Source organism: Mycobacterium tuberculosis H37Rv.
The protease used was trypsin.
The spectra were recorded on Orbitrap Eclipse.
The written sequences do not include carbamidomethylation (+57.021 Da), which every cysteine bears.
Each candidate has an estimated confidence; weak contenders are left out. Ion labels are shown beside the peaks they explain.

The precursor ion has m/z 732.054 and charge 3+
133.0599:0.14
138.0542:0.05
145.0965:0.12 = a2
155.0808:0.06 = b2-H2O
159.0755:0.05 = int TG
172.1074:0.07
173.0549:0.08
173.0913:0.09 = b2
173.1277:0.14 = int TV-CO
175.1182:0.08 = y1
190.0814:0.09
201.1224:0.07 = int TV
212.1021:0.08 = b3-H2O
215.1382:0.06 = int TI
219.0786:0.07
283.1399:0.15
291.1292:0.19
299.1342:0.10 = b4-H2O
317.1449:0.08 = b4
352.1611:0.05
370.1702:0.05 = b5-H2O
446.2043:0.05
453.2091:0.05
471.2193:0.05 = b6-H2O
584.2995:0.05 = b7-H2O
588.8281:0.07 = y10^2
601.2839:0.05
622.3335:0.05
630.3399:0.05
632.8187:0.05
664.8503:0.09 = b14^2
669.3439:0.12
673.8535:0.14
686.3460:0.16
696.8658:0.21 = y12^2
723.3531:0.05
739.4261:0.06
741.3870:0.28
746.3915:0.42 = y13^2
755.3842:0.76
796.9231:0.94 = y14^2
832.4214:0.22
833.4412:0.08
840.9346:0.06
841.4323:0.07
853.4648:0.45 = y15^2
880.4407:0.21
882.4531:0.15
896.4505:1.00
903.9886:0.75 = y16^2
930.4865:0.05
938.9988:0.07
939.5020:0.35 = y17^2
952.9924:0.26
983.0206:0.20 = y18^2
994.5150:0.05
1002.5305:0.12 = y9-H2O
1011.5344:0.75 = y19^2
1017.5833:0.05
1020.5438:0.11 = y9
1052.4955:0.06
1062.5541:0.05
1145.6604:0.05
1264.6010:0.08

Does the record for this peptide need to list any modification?
Modifications to report: none.

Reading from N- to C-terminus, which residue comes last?
Arginine, i.e. R.

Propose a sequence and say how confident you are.
ATGSATITVSERPGVYTQTVR (0.99)

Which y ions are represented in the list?
y1, y9, y10, y12, y13, y14, y15, y16, y17, y18 and y19.

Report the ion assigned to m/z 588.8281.
m/z 588.8281 is due to y10^2, that is, the last 10 residues (RPGVYTQTVR), charge 2+.

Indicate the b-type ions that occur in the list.
b2, b4 and b14.